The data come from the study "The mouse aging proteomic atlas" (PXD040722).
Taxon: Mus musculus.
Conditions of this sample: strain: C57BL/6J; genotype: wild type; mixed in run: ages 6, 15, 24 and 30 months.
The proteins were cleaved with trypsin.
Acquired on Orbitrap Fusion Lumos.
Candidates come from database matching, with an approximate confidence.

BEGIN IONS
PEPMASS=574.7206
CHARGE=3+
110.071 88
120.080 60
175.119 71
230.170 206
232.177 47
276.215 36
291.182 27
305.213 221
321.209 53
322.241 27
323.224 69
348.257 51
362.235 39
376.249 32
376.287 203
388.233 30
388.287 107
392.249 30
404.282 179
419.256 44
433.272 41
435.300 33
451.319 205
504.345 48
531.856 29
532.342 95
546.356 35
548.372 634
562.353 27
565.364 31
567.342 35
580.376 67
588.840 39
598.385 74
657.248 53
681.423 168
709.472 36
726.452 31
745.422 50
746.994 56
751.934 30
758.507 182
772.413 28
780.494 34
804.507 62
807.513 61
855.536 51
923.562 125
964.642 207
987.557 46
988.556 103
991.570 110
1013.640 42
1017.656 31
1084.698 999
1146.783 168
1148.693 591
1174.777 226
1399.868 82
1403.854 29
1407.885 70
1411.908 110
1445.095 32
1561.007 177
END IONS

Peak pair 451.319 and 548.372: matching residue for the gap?
gap=97.053; residue=proline (P); residue mass=97.053

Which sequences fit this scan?
[+304.2071]-GGIK[+304.2071]PIPK[+304.2071] - confident, 98%

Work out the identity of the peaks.
305.213 is whole tag | 362.235 is b1 | 419.256 is b2 | 435.300 is y6^3 | 451.319 is y1 | 504.345 is a3 | 532.342 is b3 | 548.372 is y2 | 758.507 is y4 | 964.642 is b4 | 1146.783 is a6 | 1174.777 is b6